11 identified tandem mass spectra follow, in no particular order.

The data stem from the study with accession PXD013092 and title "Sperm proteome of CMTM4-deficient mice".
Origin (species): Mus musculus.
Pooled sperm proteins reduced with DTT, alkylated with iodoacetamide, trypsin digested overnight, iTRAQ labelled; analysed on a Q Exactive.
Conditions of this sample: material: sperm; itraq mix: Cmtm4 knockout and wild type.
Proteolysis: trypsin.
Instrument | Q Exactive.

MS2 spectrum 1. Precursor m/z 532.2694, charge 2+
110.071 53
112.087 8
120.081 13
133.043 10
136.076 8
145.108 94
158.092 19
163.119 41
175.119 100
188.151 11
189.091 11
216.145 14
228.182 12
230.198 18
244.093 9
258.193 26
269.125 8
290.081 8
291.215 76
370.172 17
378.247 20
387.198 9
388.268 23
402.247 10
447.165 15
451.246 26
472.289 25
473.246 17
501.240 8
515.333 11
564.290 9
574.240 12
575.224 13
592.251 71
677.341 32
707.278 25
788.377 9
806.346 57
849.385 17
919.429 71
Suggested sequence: (itraq4)-IVDQC(cam)ER
Chance of being right: 0.99
PTMs: an iTRAQ 4-plex tag on the N-terminus and carbamidomethylation on C5 | Molecular formula: C40[13C]3H74N13[15N]O15S | Precursor error: -0.7 ppm | Intensity explained: 48%
Peak assignments: 112.087 is R-NH3 immonium | 133.043 is C(cam) immonium | 145.108 is whole tag | 158.092 is y1-NH3 | 175.119 is y1 | 230.198 is a1 | 258.193 is b1 | 447.165 is y3-NH3 | 472.289 is b3 | 574.240 is y4-H2O | 575.224 is y4-NH3 | 592.251 is y4 | 707.278 is y5 | 806.346 is y6

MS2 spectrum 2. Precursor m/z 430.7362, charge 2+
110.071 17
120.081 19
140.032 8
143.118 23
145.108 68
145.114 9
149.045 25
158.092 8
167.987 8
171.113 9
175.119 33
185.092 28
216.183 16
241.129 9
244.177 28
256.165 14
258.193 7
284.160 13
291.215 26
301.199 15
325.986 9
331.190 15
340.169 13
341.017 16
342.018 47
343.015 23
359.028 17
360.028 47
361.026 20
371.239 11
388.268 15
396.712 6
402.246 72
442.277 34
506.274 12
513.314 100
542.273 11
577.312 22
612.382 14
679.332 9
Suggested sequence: (ac)-AAVAALM(ox)R
Chance of being right: 0.90
PTMs: acetylation on the N-terminus and oxidation on M7 | Molecular formula: C36H65N11O11S | Precursor error: -0.8 ppm | Intensity explained: 32%
Peak assignments: 158.092 is y1-NH3 | 175.119 is y1 | 185.092 is b2 | 256.165 is a3 | 284.160 is b3 | 371.239 is y3-CH4SO | 442.277 is y4-CH4SO | 506.274 is y4 | 513.314 is y5-CH4SO | 577.312 is y5 | 612.382 is y6-CH4SO

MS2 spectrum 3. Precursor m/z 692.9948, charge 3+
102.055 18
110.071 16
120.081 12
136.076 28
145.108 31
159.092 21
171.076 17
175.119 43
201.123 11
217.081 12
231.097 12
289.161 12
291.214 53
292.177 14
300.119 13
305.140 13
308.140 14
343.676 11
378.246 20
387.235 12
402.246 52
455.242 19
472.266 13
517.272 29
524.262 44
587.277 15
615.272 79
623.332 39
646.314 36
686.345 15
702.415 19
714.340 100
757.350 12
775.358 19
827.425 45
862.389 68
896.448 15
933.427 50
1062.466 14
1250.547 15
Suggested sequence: (itraq4)-FYC(cam)VLSTEASEEDLNR
Chance of being right: 0.99
PTMs: an iTRAQ 4-plex tag on the N-terminus and carbamidomethylation on C3 | Molecular formula: C86[13C]3H137N22[15N]O32S | Precursor error: +1.6 ppm | Intensity explained: 72%
Peak assignments: 102.055 is E immonium | 120.081 is F immonium | 136.076 is Y immonium | 145.108 is whole tag | 175.119 is y1 | 201.123 is int. LS | 217.081 is int. SE | 231.097 is int. TE | 289.161 is y2 | 292.177 is b1 | 402.246 is y3 | 455.242 is b2 | 517.272 is y4 | 587.277 is a3 | 615.272 is b3 | 646.314 is y5 | 686.345 is a4 | 714.340 is b4 | 757.350 is y6-H2O | 775.358 is y6 | 827.425 is b5 | 862.389 is y7 | 896.448 is b6-H2O | 933.427 is y8 | 1062.466 is y9 | 1250.547 is y11

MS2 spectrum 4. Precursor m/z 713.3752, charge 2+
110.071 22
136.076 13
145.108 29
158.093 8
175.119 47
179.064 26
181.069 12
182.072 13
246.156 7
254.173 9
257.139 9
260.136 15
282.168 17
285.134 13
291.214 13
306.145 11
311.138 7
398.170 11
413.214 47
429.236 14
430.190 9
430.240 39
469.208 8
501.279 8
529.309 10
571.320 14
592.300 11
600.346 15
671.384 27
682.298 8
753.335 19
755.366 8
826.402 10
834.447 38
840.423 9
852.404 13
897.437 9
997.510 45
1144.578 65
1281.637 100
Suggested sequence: (itraq4)-HFYYAAVPSAR
Chance of being right: 0.99
PTMs: an iTRAQ 4-plex tag on the N-terminus | Molecular formula: C65[13C]3H96N17[15N]O16 | Precursor error: +2.5 ppm | Intensity explained: 65%
Peak assignments: 110.071 is H immonium | 136.076 is Y immonium | 145.108 is whole tag | 158.093 is y1-NH3 | 175.119 is y1 | 246.156 is y2 | 254.173 is a1 | 282.168 is b1 | 306.145 is int. YAA | 311.138 is int. FY | 398.170 is int. YYA | 413.214 is y4-NH3 | 429.236 is b2 | 430.240 is y4 | 469.208 is int. YYAA | 529.309 is y5 | 592.300 is b3 | 600.346 is y6 | 671.384 is y7 | 755.366 is b4 | 826.402 is b5 | 834.447 is y8 | 897.437 is b6 | 997.510 is y9 | 1144.578 is y10

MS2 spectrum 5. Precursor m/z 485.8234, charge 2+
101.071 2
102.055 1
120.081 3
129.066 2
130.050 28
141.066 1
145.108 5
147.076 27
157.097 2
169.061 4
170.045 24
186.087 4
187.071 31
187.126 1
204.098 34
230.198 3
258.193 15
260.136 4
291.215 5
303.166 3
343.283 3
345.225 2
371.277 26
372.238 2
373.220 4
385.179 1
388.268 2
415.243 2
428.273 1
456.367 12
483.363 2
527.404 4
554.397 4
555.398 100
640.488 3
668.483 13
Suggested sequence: (itraq4)-LLLAIVGQ
Chance of being right: 0.99
PTMs: an iTRAQ 4-plex tag on the N-terminus | Molecular formula: C43[13C]3H83N10[15N]O11 | Precursor error: -2.3 ppm | Intensity explained: 83%
Peak assignments: 101.071 is Q immonium | 129.066 is y1-H2O | 130.050 is y1-NH3 | 145.108 is whole tag | 147.076 is y1 | 157.097 is int. VG | 186.087 is y2-H2O | 187.071 is y2-NH3 | 204.098 is y2 | 230.198 is a1 | 258.193 is b1 | 303.166 is y3 | 343.283 is a2 | 371.277 is b2 | 456.367 is a3 | 527.404 is a4 | 555.398 is b4 | 640.488 is a5 | 668.483 is b5

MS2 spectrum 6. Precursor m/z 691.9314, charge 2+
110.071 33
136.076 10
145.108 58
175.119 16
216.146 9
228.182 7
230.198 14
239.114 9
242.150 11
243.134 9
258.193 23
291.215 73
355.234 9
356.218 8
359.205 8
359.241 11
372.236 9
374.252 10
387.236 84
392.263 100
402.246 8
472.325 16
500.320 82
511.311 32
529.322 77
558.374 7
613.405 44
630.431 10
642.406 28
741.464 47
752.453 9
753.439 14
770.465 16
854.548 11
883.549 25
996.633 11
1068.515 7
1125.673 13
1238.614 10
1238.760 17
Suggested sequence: (itraq4)-LEILQIHTK(itraq4)
Chance of being right: 0.99
PTMs: an iTRAQ 4-plex tag on the N-terminus and an iTRAQ 4-plex tag on K9 | Molecular formula: C58[13C]6H111N15[15N]2O16 | Precursor error: -3.9 ppm | Intensity explained: 88%
Peak assignments: 110.071 is H immonium | 145.108 is whole tag | 230.198 is a1 | 239.114 is int. HT | 242.150 is int. LQ | 243.134 is int. EI | 258.193 is b1 | 291.215 is y1 | 355.234 is int. ILQ | 356.218 is int. EIL | 359.241 is a2 | 374.252 is y2-H2O | 387.236 is b2 | 392.263 is y2 | 472.325 is a3 | 500.320 is b3 | 511.311 is y3-H2O | 529.322 is y3 | 613.405 is b4 | 642.406 is y4 | 741.464 is b5 | 752.453 is y5-H2O | 753.439 is y5-NH3 | 770.465 is y5 | 854.548 is b6 | 883.549 is y6 | 996.633 is y7 | 1125.673 is y8

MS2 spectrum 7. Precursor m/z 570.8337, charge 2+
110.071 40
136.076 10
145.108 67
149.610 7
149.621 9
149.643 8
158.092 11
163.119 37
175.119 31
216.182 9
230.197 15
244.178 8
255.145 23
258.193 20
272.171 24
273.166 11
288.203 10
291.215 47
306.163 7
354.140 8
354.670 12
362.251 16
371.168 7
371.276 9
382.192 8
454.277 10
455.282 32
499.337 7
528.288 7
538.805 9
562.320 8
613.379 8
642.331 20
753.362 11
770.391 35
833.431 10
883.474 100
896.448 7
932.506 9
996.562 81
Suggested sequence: (itraq4)-ILQNQQPR
Chance of being right: 0.99
PTMs: an iTRAQ 4-plex tag on the N-terminus | Molecular formula: C46[13C]3H85N16[15N]O14 | Precursor error: -0.4 ppm | Intensity explained: 50%
Peak assignments: 145.108 is whole tag | 158.092 is y1-NH3 | 175.119 is y1 | 230.197 is a1 | 255.145 is y2-NH3 | 258.193 is b1 | 272.171 is y2 | 371.168 is int. QNQ | 371.276 is b2 | 499.337 is b3 | 528.288 is y4 | 562.320 is prec-NH3++ | 613.379 is b4 | 642.331 is y5 | 753.362 is y6-NH3 | 770.391 is y6 | 883.474 is y7

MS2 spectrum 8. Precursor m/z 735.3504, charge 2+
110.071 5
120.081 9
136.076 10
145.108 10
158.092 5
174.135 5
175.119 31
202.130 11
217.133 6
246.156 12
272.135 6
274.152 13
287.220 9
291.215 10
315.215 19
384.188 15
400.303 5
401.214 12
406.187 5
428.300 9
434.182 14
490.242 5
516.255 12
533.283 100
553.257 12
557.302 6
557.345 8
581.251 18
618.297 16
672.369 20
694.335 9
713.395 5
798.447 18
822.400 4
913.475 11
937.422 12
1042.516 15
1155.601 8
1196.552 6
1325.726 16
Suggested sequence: (itraq4)-EC(cam)FLQDPFNR
Chance of being right: 0.99
PTMs: an iTRAQ 4-plex tag on the N-terminus and carbamidomethylation on C2 | Molecular formula: C62[13C]3H96N17[15N]O19S | Precursor error: -1.9 ppm | Intensity explained: 53%
Peak assignments: 120.081 is F immonium | 145.108 is whole tag | 158.092 is y1-NH3 | 175.119 is y1 | 246.156 is a1 | 272.135 is y2-NH3 | 274.152 is b1 | 406.187 is a2 | 434.182 is b2 | 516.255 is y4-NH3 | 533.283 is y4 | 553.257 is a3 | 581.251 is b3 | 694.335 is b4 | 822.400 is b5 | 937.422 is b6 | 1196.552 is y9

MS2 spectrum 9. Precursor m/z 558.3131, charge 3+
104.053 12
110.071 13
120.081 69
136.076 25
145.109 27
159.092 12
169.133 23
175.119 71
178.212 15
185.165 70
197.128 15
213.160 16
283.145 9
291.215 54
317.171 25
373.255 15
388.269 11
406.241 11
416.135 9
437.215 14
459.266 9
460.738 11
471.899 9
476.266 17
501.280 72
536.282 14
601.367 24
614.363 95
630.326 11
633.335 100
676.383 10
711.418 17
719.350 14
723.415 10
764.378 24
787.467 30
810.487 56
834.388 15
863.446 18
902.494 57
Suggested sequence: (itraq4)-QLDLPVVMPVFDR
Chance of being right: 0.99
PTMs: an iTRAQ 4-plex tag on the N-terminus | Molecular formula: C74[13C]3H125N18[15N]O20S | Precursor error: +2.1 ppm | Intensity explained: 58%
Peak assignments: 104.053 is M immonium | 120.081 is F immonium | 145.109 is whole tag | 169.133 is int. PV-CO | 175.119 is y1 | 197.128 is int. PV | 317.171 is y5++ | 437.215 is y3 | 501.280 is b3 | 536.282 is y4 | 614.363 is b4 | 633.335 is y5 | 711.418 is b5 | 764.378 is y6 | 810.487 is b6 | 863.446 is y7

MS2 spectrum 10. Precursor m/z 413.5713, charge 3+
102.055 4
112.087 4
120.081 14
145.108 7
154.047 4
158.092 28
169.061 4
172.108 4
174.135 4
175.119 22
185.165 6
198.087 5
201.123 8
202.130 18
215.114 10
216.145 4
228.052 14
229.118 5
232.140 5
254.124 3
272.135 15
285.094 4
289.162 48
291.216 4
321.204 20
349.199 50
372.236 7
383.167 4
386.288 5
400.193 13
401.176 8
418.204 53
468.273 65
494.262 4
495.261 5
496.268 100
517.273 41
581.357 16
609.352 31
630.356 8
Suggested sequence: (itraq4)-GFFLLVEGGR
Chance of being right: 0.99
PTMs: an iTRAQ 4-plex tag on the N-terminus | Molecular formula: C56[13C]3H91N14[15N]O14 | Precursor error: -1.6 ppm | Intensity explained: 89%
Peak assignments: 102.055 is E immonium | 112.087 is R-NH3 immonium | 120.081 is F immonium | 145.108 is whole tag | 158.092 is y1-NH3 | 174.135 is a1 | 175.119 is y1 | 201.123 is int. VE-CO | 202.130 is b1 | 215.114 is y2-NH3 | 229.118 is int. VE | 232.140 is y2 | 272.135 is y3-NH3 | 289.162 is y3 | 321.204 is a2 | 349.199 is b2 | 400.193 is y4-H2O | 401.176 is y4-NH3 | 418.204 is y4 | 468.273 is a3 | 496.268 is b3 | 517.273 is y5 | 581.357 is a4 | 609.352 is b4 | 630.356 is y6

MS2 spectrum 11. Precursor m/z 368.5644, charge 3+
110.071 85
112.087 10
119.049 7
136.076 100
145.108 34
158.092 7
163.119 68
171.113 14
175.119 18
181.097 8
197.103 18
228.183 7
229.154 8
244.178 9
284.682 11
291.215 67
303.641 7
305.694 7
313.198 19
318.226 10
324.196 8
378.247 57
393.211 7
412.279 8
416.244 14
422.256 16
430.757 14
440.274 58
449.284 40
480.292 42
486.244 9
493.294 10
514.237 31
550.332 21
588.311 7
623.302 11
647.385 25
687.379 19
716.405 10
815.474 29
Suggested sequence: (itraq4)-VGRPTASK(itraq4)
Chance of being right: 0.99
PTMs: an iTRAQ 4-plex tag on the N-terminus and an iTRAQ 4-plex tag on K8 | Molecular formula: C42[13C]6H86N14[15N]2O13 | Precursor error: +1.0 ppm | Intensity explained: 37%
Peak assignments: 112.087 is R-NH3 immonium | 145.108 is whole tag | 229.154 is b3++ | 244.178 is b1 | 291.215 is y1 | 324.196 is y5++ | 378.247 is y2 | 430.757 is y7++ | 440.274 is b3-NH3 | 449.284 is y3 | 550.332 is y4 | 647.385 is y5